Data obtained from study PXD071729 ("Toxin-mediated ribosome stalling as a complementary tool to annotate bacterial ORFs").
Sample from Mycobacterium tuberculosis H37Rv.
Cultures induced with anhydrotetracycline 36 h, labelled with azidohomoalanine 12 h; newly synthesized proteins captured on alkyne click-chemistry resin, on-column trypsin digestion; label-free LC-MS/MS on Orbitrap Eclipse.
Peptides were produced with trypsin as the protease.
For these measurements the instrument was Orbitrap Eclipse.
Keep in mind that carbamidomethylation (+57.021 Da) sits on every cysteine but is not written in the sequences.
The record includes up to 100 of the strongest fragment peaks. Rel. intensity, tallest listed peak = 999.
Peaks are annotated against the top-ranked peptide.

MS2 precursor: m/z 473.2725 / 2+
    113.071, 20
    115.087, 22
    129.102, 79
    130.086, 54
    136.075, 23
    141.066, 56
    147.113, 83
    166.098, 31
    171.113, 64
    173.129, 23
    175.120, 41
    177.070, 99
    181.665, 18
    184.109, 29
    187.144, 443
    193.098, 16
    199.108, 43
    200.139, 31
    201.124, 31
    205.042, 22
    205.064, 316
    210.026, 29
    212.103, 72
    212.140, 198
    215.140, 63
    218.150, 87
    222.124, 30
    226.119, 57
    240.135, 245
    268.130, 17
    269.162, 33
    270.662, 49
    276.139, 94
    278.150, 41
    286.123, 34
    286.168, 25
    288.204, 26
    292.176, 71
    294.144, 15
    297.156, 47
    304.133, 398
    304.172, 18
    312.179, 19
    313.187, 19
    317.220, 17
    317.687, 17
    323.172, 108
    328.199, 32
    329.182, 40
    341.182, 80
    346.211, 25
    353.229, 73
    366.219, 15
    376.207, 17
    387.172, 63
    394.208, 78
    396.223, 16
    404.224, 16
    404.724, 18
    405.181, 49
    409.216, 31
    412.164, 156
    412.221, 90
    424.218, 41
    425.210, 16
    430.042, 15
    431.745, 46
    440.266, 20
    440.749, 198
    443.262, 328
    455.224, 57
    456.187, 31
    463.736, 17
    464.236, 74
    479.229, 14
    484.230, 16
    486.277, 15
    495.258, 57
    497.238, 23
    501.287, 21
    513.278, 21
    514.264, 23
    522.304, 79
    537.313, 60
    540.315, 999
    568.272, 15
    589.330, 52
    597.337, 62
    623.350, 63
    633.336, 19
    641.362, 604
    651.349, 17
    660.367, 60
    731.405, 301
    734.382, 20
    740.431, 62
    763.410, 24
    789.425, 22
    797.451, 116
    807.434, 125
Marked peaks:
147.113	y1
218.150	y2
317.220	y3
589.330	y6
660.367	y7
731.405	y8
215.140	b2
129.102	y1-H2O
130.086	y1-NH3
200.139	y2-H2O
201.124	y2-NH3
286.168	y6-H2O^2+
396.223	b5-H2O
187.144	a2
Proposed sequence: TIAAGNTVAK (firm)
PTMs: none; Calculated monoisotopic mass: 944.5291 Da; Matched intensity: 17%; Backbone bonds with an ion: 6 of 9; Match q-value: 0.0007; Protein match: Putative diacyglycerol O-acyltransferase Rv1760 (Rv1760, P9WKB9); Neutral mass: 944.530 Da; Residues whose order the peaks leave open: T1-I2, G5-T7
Probably co-isolated: M(+15.99)GVTPPQAK (2+, m/z 472.75): b2 205.064, b3 304.133, y3 346.211, b4 405.181, y4 443.262, y5 540.315, y6 641.362, y7 740.431, y8 797.451